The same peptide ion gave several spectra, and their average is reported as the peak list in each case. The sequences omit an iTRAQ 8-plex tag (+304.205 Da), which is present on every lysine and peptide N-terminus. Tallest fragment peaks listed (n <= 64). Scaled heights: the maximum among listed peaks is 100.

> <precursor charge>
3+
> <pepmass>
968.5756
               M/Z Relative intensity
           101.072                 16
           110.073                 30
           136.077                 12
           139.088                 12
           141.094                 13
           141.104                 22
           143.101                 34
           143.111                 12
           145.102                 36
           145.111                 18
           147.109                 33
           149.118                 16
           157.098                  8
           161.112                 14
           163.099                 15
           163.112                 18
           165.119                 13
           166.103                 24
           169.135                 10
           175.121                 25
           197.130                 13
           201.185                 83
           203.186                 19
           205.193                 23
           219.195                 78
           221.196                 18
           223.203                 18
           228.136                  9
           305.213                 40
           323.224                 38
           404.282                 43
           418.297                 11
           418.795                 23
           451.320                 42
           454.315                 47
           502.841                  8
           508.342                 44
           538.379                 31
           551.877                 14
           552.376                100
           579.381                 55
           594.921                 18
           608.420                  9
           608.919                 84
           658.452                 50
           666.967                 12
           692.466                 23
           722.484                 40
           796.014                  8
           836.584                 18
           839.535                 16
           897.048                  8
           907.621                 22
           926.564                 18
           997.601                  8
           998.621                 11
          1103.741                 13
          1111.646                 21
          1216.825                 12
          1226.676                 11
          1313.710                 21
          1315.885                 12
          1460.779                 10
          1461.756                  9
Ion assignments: 451.320 is y1 +K, 508.342 is y2 +G, 579.381 is y3 +A, 692.466 is y4 +I, 839.535 is y5 +F, 926.564 is y6 +S, 997.601 is y7 +A, 1111.646 is y9 +GG, 1226.676 is y10 +N[Deamidated], 1313.710 is y11 +S, 1460.779 is y12 +F, 404.282 is b1 +V, 836.584 is b2 +K, 418.795 is b2(2+), 907.621 is b3 +A, 454.315 is b3(2+), 502.841 is b4(2+) +P, 1103.741 is b5 +V, 552.376 is b5(2+), 1216.825 is b6 +I, 608.919 is b6(2+), 1315.885 is b7 +V, 658.452 is b7(2+), 722.484 is b8(2+) +Q, 796.014 is b9(2+) +F, 897.048 is b11(2+) +SN[Deamidated], 169.135 is internal PV-CO, 197.130 is internal PV, 228.136 is internal VQ, 101.072 is Q immonium, 305.213 is whole tag
Potential peptides:
#1 VKAPVIVQFSN[Deamidated]GGASFIAGK, firm, 99%
Elemental formula: C113[13C]21H219N32[15N]3O35 | Monoisotopic mass: 2902.7048 Da | Matched intensity: 53% | Bond coverage: 18 of 19 | From protein: Fructose-bisphosphate aldolase class 2 (fbaA, P0AB71) | Organism: Escherichia coli | Stretches of unproven order: none

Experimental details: The sample analysed here came from Escherichia coli. Fragmentation used: HCD.